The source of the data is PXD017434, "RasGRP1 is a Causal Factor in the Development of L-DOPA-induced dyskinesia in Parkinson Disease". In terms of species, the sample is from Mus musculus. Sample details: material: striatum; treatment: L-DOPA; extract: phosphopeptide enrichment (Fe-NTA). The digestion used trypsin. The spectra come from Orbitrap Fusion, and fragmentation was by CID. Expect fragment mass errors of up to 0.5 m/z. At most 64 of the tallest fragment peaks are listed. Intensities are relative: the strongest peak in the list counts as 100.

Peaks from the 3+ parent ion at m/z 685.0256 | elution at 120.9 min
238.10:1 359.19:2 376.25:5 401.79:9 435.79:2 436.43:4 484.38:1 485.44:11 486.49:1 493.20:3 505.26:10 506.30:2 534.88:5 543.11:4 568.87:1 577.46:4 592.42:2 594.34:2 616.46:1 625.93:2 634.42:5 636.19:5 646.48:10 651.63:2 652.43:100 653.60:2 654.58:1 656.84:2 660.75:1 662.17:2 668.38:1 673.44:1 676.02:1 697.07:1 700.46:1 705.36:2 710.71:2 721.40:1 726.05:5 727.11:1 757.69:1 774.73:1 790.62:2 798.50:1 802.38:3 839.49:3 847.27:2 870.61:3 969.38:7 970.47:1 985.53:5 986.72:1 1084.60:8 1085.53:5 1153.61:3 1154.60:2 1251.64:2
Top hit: (+229.16)-GVVTNGLDVS(+79.97)PAEEK(+229.16)
Confidence: confident
Modifications: a TMT 6/10/11-plex tag on the N-terminus, phosphorylation on S10 and a TMT 6/10/11-plex tag on K15
Formula: C80[13C]8H148N19[15N]2O32P
Error: +0.2 ppm
Backbone bonds with an ion: 8 of 14
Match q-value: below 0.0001
Source protein: Neurofilament medium polypeptide (Nefm, P08553)
Residues: 760-774
Taxon: Mus musculus
Fragment matches:
| m/z | ion |
|---|---|
| 376.25 | y1 |
| 401.79 | y5 2+ |
| 485.44 | y6 2+ or b3 |
| 493.20 | b8 2+ |
| 505.26 | y2 |
| 506.30 | y2 isotope |
| 534.88 | y7 2+ |
| 577.46 | b10-H3PO4 2+ |
| 634.42 | y3 |
| 652.43 | p-H3PO4 3+ |
| 705.36 | y4 |
| 802.38 | y5 |
| 839.49 | b14 2+ |
| 870.61 | b7 |
| 969.38 | y6 |
| 985.53 | b8 |
| 986.72 | b8 isotope |
| 1084.60 | b9 |
| 1153.61 | b10-H3PO4 |
| 1154.60 | b10-H3PO4 isotope |
| 1251.64 | b10 |